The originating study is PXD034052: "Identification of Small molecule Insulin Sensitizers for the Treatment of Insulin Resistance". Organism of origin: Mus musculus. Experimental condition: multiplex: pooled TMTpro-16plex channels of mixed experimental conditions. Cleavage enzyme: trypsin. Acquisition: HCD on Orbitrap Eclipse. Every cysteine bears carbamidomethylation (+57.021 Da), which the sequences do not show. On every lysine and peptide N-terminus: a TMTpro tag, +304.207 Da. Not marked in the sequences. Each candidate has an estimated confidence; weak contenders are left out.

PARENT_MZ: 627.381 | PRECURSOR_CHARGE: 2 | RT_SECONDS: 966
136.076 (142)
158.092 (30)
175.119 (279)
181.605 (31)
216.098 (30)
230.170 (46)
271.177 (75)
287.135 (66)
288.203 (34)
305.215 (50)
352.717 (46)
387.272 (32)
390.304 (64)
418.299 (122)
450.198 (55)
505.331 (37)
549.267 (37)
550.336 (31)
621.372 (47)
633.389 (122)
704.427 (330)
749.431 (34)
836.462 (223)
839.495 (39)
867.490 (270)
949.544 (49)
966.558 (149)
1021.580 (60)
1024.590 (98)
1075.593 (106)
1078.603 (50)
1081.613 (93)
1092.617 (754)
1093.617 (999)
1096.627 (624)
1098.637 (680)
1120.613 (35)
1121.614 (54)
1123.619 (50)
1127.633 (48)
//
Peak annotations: 704.427: b4, 175.119: y1, 867.490: b5, 836.462: y7, 966.558: b6, 136.076: Y immonium, 418.299: b1, 633.389: b3, 271.177: y2-NH3, 287.135: internal SQA, 390.304: a1, 450.198: internal SQAY, 305.215: tag ion, 621.372: y5, 839.495: a5, 505.331: b2, 288.203: y2, 749.431: y6, 387.272: y3, 550.336: y4, 158.092: y1-NH3
Leading candidate: ISQAYVIR - 99%
Modified residues: only the fixed ones | Formula: C51[13C]7H97N13[15N]2O15 | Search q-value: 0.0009 | Species: Mus musculus | Termini: one end was not made by the enzyme